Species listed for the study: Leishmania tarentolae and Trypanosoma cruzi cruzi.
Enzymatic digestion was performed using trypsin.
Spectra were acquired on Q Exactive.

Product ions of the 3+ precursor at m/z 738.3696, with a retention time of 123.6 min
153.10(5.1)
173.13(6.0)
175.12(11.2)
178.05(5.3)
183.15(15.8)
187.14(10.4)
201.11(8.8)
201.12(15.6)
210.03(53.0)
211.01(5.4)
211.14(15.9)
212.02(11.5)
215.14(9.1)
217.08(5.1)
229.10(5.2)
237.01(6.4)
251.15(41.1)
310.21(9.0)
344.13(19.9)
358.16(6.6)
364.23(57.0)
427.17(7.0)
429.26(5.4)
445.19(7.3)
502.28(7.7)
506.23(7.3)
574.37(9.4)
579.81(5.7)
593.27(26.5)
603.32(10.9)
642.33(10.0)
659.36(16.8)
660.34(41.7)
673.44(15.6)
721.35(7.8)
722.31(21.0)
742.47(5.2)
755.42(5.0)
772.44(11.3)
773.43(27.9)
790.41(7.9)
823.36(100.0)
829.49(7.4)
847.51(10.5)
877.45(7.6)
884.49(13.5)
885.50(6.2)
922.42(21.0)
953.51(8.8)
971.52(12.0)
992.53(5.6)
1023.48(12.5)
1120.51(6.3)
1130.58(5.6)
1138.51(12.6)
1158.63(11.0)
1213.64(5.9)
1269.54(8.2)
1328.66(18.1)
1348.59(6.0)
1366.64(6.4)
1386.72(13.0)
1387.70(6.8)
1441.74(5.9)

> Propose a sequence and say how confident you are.
LHIPIVSSPMDTVTESEMAR
P(correct): 0.99

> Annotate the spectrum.
y1 175.12; y4 506.23; y5 593.27; y6 722.31; y7 823.36; y8 922.42; y9 1023.48; y10 1138.51; y11 1269.54; b2 251.15; b3 364.23; b5 574.37; b6 673.44; b8 847.51; y10-H2O 1120.51; y12-H2O 1348.59; b7-H2O 742.47; b8-H2O 829.49; int(TV-CO) 173.13; int(IP-CO) 183.15; int(PM-CO) 201.11; int(TV) 201.12; int(IP) 211.14; int(DT) 217.08; int(PM) 229.10; int(PIV) 310.21; int(PMD) 344.13

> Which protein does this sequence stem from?
Inosine-5'-monophosphate dehydrogenase (C3747_390g14, A0A2V2V384, Trypanosoma cruzi), residues 57 to 76 (other genes whose proteins hold it: 6).

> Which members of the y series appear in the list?
y1, y4, y5, y6, y7, y8, y9, y10 and y11.

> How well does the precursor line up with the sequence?
The calculated m/z is 738.3695, so the error is +0.1 ppm.